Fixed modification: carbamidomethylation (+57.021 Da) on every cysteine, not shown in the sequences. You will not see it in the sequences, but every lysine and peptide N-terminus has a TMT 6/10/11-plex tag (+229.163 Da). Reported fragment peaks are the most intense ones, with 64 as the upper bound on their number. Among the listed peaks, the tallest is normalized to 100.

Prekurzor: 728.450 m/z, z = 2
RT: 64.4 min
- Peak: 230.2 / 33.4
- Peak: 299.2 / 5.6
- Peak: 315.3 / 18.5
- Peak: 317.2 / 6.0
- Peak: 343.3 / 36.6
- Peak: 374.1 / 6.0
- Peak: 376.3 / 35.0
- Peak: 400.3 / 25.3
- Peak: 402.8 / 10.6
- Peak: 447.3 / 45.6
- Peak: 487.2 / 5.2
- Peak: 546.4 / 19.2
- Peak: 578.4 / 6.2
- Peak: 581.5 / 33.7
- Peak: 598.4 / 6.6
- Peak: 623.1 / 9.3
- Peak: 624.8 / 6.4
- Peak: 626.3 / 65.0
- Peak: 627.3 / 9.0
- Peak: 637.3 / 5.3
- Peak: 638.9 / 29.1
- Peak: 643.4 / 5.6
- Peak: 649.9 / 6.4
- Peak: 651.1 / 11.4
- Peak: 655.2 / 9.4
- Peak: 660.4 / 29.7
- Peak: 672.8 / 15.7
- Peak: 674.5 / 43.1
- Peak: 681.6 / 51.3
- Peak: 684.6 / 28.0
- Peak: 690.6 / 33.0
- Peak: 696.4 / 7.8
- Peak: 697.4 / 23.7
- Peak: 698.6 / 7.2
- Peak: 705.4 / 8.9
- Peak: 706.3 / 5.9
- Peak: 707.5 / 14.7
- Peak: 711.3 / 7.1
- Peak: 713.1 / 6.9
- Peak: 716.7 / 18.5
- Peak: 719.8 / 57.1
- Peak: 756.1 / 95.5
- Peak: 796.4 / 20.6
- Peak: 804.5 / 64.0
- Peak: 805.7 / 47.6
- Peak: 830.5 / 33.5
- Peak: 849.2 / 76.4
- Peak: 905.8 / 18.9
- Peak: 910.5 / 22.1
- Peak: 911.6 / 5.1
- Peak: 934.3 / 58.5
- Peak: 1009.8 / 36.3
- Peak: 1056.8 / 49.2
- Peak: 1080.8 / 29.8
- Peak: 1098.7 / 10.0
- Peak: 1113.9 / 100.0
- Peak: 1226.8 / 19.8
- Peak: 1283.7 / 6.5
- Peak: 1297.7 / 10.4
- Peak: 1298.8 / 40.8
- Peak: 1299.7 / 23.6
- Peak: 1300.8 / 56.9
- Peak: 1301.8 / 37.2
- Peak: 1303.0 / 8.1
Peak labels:
- y1, 376.3
- y2, 447.3
- y3, 546.4
- y4, 660.4
- y6, 830.5
- y8, 1056.8
- y9, 1113.9
- b1, 343.3
- b2, 400.3
- b4, 626.3
- b6, 796.4
- b7, 910.5
- b8, 1009.8
- b9, 1080.8
- y4-NH3, 643.4
- b5-H2O, 707.5
- a1, 315.3
- a4, 598.4
- a5, 697.4
- p-H2O(2+), 719.8
- b4 M+1, 627.3
- b7 M+1, 911.6
Assignment: LGPEVANVAK (0.99)
Modifications: only the fixed ones
Formula: C60[13C]8H116N14[15N]2O18
Share of listed intensity explained: 41%
Cleavages seen: 7 of 9
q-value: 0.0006
Species: Homo sapiens
Precursor neutral mass: 1454.885 Da
Specificity: one end was not made by the enzyme
Stretches of unproven order: P3-E4, V5-A6

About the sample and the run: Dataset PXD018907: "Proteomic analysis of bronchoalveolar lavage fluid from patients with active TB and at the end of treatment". The sample comes from Homo sapiens. The digest was prepared with trypsin. Acquisition details: instrument Orbitrap Fusion Lumos, fragmentation CID. Fragment masses are of low resolution, good to about 0.5 m/z.